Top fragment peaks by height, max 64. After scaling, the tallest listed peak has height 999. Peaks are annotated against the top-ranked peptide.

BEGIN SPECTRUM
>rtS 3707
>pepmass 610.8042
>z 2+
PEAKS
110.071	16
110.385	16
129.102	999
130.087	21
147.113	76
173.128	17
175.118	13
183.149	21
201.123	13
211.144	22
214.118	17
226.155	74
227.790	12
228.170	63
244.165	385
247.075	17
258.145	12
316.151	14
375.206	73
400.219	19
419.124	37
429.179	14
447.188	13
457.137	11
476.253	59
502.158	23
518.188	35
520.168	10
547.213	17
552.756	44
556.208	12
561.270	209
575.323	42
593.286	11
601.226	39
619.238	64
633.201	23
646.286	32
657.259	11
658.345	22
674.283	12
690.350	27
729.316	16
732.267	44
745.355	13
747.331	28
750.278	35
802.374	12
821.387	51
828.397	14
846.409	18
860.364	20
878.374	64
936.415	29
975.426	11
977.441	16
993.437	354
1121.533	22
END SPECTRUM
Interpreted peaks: 147.11: y1 +K, 244.17: y2 +P, 375.21: y3 +M, 476.25: y4 +T, 575.32: y5 +V, 690.35: y6 +D, 821.39: y7 +M, 936.42: y8 +D, 993.44: y9 +G, 1121.53: y10 +K, 561.27: y10²⁺, 228.17: b2 +VK, 400.22: b4 +GD, 646.29: b6 +MD, 745.36: b7 +V, 846.41: b8 +T, 977.44: b9 +M, 129.10: y1-H2O, 130.09: y1-NH3, 226.16: y2-H2O, 975.43: y9-H2O, 552.76: y10-NH3²⁺, 211.14: b2-NH3, 828.40: b8-H2O, 173.13: internal VT-CO, 201.12: internal VT, 247.08: internal DM, 316.15: internal DVT, 419.12: internal GDMD, 447.19: internal MDVT
Top candidate: VKGDMDVTMPK
Estimated confidence: 99%
Modified residues: none
Elemental formula: C51H89N13O17S2
Precursor error: -0.2 ppm
Backbone bonds with an ion: 10 of 10
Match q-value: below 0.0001
From protein: AHNAK nucleoprotein (Ahnak, E9Q616)
Position in protein: 1779-1789
Precursor neutral mass: 1219.594 Da

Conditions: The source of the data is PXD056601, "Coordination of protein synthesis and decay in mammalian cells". Organism of origin: Mus musculus. The protease used was trypsin. Acquisition details: instrument Orbitrap Exploris 480, fragmentation HCD.